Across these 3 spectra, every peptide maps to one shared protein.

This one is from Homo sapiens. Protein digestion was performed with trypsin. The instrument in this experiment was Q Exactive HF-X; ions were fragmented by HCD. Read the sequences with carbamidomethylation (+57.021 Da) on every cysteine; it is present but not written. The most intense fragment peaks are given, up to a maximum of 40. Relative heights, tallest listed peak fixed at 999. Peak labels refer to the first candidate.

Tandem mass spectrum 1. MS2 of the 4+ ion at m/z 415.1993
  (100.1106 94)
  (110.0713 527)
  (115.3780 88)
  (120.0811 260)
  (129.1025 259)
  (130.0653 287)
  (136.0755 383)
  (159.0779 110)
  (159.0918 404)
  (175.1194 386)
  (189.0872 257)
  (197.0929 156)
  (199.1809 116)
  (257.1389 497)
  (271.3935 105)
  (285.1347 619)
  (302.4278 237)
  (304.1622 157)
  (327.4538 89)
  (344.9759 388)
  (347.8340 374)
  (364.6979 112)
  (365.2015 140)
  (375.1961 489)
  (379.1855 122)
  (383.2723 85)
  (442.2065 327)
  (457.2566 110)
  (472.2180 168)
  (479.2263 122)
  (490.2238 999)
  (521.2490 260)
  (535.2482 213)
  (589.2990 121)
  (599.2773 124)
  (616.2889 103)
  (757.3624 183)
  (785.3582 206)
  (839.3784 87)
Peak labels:
y1	175.1194
y2	304.1622
y3	375.1961
y4	490.2238
y5	589.2990
b2	285.1347
b7^2+	442.2065
b8^2+	535.2482
y4-H2O	472.2180
y6-H2O	757.3624
y6-H2O^2+	379.1855
a2	257.1389
internal PDRET	599.2773
internal PDRETW	785.3582
H immonium	110.0713
F immonium	120.0811
W immonium	159.0918
ID: HFPDRETWVDAER
Conf.: high, 99%
Lower-ranked matches: none in contention

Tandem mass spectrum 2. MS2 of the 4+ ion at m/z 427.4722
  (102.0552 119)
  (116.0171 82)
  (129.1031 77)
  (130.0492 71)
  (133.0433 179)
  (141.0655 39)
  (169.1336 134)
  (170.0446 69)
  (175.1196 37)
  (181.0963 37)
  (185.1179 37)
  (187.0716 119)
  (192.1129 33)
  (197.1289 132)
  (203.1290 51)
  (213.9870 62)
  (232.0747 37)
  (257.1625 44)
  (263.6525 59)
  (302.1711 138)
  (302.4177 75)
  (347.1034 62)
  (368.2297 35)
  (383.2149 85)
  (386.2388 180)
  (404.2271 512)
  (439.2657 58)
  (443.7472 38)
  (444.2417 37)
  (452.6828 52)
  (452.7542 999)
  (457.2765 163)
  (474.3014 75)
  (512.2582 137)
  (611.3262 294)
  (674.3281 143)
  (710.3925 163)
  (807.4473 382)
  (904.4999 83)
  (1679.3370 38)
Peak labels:
y1	175.1196
y3	383.2149
y3^2+	192.1129
y4	512.2582
y5	611.3262
y6	710.3925
y7	807.4473
y7^2+	404.2271
y8	904.4999
y8^2+	452.7542
y8^3+	302.1711
b4	386.2388
b5	457.2765
b7	674.3281
y8-H2O^2+	443.7472
y8-NH3^2+	444.2417
b4-H2O	368.2297
b5-H2O	439.2657
internal PV-CO	169.1336
internal GE	187.0716
internal PV	197.1289
internal AC	232.0747
internal CGE	347.1034
E immonium	102.0552
C(cam) immonium	133.0433
ID: KGTVACGEPPVVEHAR
Conf.: high, 99%
Lower-ranked matches: none in contention

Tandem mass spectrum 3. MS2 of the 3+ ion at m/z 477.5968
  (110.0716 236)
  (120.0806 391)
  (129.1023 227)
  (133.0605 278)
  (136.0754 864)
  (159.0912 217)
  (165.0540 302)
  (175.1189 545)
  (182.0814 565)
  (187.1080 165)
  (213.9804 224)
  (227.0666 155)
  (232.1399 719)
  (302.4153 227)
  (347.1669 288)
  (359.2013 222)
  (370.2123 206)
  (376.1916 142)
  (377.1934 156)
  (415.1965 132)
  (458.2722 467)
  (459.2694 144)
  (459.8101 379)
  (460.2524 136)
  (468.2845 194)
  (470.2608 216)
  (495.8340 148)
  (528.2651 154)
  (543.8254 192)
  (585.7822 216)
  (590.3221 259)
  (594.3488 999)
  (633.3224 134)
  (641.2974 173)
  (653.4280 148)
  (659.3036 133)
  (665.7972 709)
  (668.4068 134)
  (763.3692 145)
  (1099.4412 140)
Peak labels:
y1	175.1189
y3	359.2013
y4	458.2722
y6	668.4068
y9^2+	543.8254
y10^2+	594.3488
b6	763.3692
b2-NH3	227.0666
Y immonium	136.0754
ID: DQTVRYPIVSPR
Conf.: high, 99%
Lower-ranked matches: none in contention

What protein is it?
Aggrecan core protein (ACAN, P16112).